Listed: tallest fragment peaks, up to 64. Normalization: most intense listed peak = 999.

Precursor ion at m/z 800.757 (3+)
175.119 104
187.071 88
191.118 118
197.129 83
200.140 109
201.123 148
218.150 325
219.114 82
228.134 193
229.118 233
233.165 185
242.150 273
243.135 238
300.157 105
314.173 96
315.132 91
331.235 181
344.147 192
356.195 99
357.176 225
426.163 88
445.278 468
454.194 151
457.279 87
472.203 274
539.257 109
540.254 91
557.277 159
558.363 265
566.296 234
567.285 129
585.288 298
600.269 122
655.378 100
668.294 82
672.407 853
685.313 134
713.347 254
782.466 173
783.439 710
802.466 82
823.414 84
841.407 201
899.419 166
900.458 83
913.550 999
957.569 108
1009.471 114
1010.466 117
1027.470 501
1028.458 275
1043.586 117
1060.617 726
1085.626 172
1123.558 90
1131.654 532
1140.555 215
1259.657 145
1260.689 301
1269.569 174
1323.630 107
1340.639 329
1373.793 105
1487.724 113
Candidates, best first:
1) GAIDDLQQGELEAFIQNLNLAK (prob. 99%)
Mods: none
Molecular formula: C105H170N28O36
Monoisotopic mass: 2399.2333 Da
Intensity explained: 74%
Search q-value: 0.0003
Organism: Homo sapiens
Residues the ladder does not order: G1-I3, G9-E10, I15-Q16, A21-K22
What each peak is: int. GE 187.071, int. AF-CO 191.118, y2-H2O 200.140, y2-NH3 201.123, y2 218.150, int. AF 219.114, int. NL 228.134, int. ID 229.118, b3 242.150, int. EL 243.135, int. AID 300.157, int. LEA 314.173, int. QGE 315.132, y3 331.235, int. IDD 344.147, int. IQN 356.195, b4 357.176, y4 445.278, b5-H2O 454.194, y8++ 457.279, b5 472.203, y5 558.363, b6 585.288, y6-NH3 655.378, y6 672.407, b7 713.347, y7-NH3 783.439, b8 841.407, y8 913.550, b10 1027.470, y9-NH3 1043.586, y9 1060.617, y10 1131.654, b11 1140.555, y11 1260.689, b13 1340.639, y12 1373.793

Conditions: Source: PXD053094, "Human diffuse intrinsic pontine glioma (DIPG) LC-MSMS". The sample was sourced from Homo sapiens. Enzymatic digestion was performed using trypsin. The instrument in this experiment was Q Exactive HF; ions were fragmented by HCD.